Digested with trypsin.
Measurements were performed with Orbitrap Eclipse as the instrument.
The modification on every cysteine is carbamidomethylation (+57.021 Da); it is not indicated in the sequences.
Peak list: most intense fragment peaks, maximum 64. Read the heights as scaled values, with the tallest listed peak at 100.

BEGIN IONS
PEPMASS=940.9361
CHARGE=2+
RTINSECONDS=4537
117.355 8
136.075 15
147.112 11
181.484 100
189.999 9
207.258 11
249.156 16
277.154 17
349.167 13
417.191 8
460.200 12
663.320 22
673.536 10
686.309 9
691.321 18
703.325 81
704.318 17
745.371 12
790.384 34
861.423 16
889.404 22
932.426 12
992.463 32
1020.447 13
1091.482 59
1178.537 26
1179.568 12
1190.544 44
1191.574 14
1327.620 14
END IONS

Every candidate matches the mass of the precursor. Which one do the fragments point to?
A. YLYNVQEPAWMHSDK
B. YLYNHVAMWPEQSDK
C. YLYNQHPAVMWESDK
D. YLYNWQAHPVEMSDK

B, which is YLYNHVAMWPEQSDK. Matched b and y fragment ions: 4 for A, 14 for B, 4 for C and 4 for D.

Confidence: 99%
Fragment assignments: y1+ 147.112 | y3+ 349.167 | y6+ 703.325 | y7+ 889.404 | y8+ 1020.447 | y9+ 1091.482 | y10+ 1190.544 | y11+ 1327.620 | b2+ 277.154 | b5+ 691.321 | b6+ 790.384 | b7+ 861.423 | b8+ 992.463 | b9+ 1178.537 | y4-NH3+ 460.200 | y6-NH3+ 686.309 | a2+ 249.156 | a5+ 663.320 | prec-NH3++ 932.426 | imm. Y 136.075